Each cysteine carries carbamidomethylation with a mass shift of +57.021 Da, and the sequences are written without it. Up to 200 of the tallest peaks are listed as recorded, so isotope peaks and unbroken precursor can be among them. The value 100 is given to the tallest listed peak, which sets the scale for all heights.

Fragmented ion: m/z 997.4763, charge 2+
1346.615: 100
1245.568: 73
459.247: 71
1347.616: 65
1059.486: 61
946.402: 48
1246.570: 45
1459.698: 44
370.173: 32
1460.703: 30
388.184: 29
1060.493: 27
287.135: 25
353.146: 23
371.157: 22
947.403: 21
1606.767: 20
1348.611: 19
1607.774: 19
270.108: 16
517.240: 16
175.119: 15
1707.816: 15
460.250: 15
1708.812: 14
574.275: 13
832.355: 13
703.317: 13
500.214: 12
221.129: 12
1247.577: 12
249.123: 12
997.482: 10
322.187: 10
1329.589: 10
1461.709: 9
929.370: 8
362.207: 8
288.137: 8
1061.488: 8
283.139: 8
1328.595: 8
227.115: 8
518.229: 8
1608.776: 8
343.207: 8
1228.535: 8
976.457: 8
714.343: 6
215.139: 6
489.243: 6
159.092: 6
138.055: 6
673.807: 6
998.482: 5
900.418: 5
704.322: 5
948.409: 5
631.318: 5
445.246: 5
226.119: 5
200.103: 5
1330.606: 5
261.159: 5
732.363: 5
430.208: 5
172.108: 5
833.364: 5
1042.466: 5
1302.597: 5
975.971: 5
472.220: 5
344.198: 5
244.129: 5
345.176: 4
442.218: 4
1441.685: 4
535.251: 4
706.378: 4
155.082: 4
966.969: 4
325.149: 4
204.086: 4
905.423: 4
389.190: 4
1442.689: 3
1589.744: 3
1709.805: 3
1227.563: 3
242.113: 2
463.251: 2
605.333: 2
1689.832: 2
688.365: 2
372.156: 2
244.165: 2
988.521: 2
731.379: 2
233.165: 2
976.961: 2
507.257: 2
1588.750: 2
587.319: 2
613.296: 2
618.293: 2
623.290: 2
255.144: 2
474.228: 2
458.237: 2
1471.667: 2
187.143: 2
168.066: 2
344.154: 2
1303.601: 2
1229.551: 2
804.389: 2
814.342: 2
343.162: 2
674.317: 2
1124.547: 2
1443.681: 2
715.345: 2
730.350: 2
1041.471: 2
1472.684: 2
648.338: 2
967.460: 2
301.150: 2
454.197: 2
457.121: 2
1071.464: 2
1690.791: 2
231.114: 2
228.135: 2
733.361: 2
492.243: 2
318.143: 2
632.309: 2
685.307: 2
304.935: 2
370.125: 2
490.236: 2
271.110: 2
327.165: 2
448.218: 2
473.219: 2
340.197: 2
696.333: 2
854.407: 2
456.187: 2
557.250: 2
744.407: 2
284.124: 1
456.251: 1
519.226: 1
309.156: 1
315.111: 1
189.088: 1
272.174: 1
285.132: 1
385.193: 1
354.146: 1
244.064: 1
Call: DK(carb)TFLTWLNEEDHFR
Assignment confidence: 90%
Modified residues: carbamylation on K2
Formula: C90H128N24O28
Intensity explained: 80%
Bond coverage: 13 of 14
Protein: Arginine kinase (DPMN_045310, A0A9D4I1A3)
Location: 268-282
Precursor neutral mass: 1992.938 Da
Stretches of unproven order: D1-K2
Peaks accounted for: 175.119 (y1), 322.187 (y2), 459.247 (y3), 574.275 (y4), 703.317 (y5), 832.355 (y6), 946.402 (y7), 1059.486 (y8), 1245.568 (y9), 623.290 (y9++), 1346.615 (y10), 673.807 (y10++), 1459.698 (y11), 730.350 (y11++), 1606.767 (y12), 1707.816 (y13), 854.407 (y13++), 287.135 (b2), 388.184 (b3), 535.251 (b4), 648.338 (b5), 442.218 (y3-NH3), 557.250 (y4-NH3), 685.307 (y5-H2O), 814.342 (y6-H2O), 929.370 (y7-NH3), 1041.471 (y8-H2O), 1042.466 (y8-NH3), 1227.563 (y9-H2O), 1228.535 (y9-NH3), 1328.595 (y10-H2O), 1329.589 (y10-NH3), 1441.685 (y11-H2O), 1588.750 (y12-H2O), 1589.744 (y12-NH3), 1690.791 (y13-NH3), 270.108 (b2-NH3), 370.173 (b3-H2O), 371.157 (b3-NH3), 517.240 (b4-H2O), 518.229 (b4-NH3), 731.379 (b6-H2O), 732.363 (b6-NH3), 507.257 (a4), 997.482 (p++), 187.143 (internal-LT-CO), 215.139 (internal-LT), 221.129 (internal-TF-CO), 228.135 (internal-LN), 231.114 (internal-TF-H2O), 233.165 (internal-FL-CO), 249.123 (internal-TF), 261.159 (internal-FL), 344.198 (internal-TFL-H2O), 362.207 (internal-TFL), 159.092 (imm. W), 271.110 (b2-NH3 M+1), 288.137 (b2 M+1), 389.190 (b3 M+1), 460.250 (y3 M+1), 704.322 (y5 M+1), 733.361 (b6-NH3 M+1), 833.364 (y6 M+1), 947.403 (y7 M+1), 948.409 (y7 M+2), 1060.493 (y8 M+1), 1061.488 (y8 M+2), 1246.570 (y9 M+1), 1247.577 (y9 M+2), 1347.616 (y10 M+1), 1348.611 (y10 M+2), 1442.689 (y11-H2O M+1), 1443.681 (y11-H2O M+2), 1460.703 (y11 M+1), 1461.709 (y11 M+2), 1607.774 (y12 M+1), 1608.776 (y12 M+2), 1708.812 (y13 M+1), 1709.805 (y13 M+2)

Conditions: The sample derives from Dreissena polymorpha. Proteins were cut into peptides with trypsin. Data were collected on Q Exactive HF.